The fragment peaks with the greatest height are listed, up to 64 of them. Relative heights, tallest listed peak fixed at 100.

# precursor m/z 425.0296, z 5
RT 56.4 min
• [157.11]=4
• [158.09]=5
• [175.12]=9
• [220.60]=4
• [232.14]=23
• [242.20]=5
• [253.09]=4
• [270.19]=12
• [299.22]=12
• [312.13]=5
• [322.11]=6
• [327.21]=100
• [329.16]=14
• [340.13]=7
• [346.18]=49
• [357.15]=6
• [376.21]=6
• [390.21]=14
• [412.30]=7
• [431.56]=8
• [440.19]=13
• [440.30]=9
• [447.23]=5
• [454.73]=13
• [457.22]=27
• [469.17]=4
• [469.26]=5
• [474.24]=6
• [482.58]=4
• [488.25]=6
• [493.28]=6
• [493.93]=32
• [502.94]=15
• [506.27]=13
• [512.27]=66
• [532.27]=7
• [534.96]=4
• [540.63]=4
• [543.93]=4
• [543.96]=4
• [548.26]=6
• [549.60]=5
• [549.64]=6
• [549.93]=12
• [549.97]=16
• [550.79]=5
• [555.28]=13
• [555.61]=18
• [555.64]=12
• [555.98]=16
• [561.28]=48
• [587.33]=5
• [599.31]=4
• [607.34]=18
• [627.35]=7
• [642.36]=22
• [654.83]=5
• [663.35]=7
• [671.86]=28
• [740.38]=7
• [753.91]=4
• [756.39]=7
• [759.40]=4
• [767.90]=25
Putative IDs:
1) RLGLSDHEIDRLELQNGR (high, 99%)
Intensity explained: 75%
Measured neutral mass: 2120.112 Da
Residues the ladder does not order: R1-L2
Ion assignments: 175.12 is y_1, 232.14 is y_2, 346.18 is y_3, 474.24 is y_4, 587.33 is y_5, 493.28 is y_8^2, 550.79 is y_9^2, 607.34 is y_10^2, 671.86 is y_11^2, 740.38 is y_12^2, 493.93 is y_12^3, 532.27 is y_13^3, 561.28 is y_14^3, 270.19 is b_2, 327.21 is b_3, 440.30 is b_4, 642.36 is b_6, 390.21 is b_7^2, 454.73 is b_8^2, 431.56 is b_11^3, 469.26 is b_12^3, 767.90 is b_13^2, 512.27 is b_13^3, 549.97 is b_14^3, 157.11 is y_1-H2O, 158.09 is y_1-NH3, 329.16 is y_3-NH3, 457.22 is y_4-NH3, 663.35 is y_11-NH3^2, 242.20 is a_2, 299.22 is a_3, 412.30 is a_4, 253.09 is internal DH, 322.11 is internal SDH-H2O, 340.13 is internal SDH, 469.17 is internal SDHE

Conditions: Organism: Homo sapiens. Sample conditions: strain: A549; material: cells; treatment: TNF-alpha; extract: FLAG-TNF receptor complex pull-down, in-gel digestion; method: SILAC labelling; fraction: 6. Proteolysis was carried out with trypsin. Fragment ions were generated by HCD.